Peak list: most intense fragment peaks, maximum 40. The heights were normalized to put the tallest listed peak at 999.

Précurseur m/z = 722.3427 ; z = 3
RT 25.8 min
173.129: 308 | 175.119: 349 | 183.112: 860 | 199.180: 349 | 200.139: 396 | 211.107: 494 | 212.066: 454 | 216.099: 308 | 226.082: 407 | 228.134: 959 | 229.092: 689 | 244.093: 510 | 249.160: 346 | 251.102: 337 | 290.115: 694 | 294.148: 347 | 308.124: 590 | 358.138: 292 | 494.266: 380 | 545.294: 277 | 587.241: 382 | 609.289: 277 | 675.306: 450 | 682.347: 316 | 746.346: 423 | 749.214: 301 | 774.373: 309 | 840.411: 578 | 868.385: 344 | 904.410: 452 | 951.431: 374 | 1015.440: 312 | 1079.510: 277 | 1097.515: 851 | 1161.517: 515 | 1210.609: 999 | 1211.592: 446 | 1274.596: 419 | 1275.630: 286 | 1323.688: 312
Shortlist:
  INNEGSYIIEQGTHDSLM(ox)K	good, 90%
Modified residues: oxidation on M18; Precursor error: -2.0 ppm; Explained intensity: 50%; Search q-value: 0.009; Precursor neutral mass: 2164.006 Da; Order not shown by the fragments: I1-N2, N3-I8, E10-Q11, G12-T13, S16-L17, M18-K19
Peaks accounted for: y2 294.148; y4 494.266; y5 609.289; y6 746.346; y8 904.410; y10 1161.517; y11 1274.596; b2 228.134; y5-CH4SO 545.294; y6-CH4SO 682.347; y9-NH3 1015.440; y10-CH4SO 1097.515; y11-CH4SO 1210.609; y12-CH4SO 1323.688; b2-NH3 211.107; a2 200.139; internal GSY-H2O 290.115; internal GSY 308.124

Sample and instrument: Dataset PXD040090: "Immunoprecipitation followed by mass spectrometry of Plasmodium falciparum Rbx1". Species sampled: Plasmodium falciparum 3D7. Sample conditions: genotype: episomal PfRbx1-myc expression; treatment: Myc-Trap immunoprecipitation; extract: anti-Myc immunoprecipitate eluate. Proteolytic enzyme: trypsin. These are HCD spectra acquired on Q Exactive HF.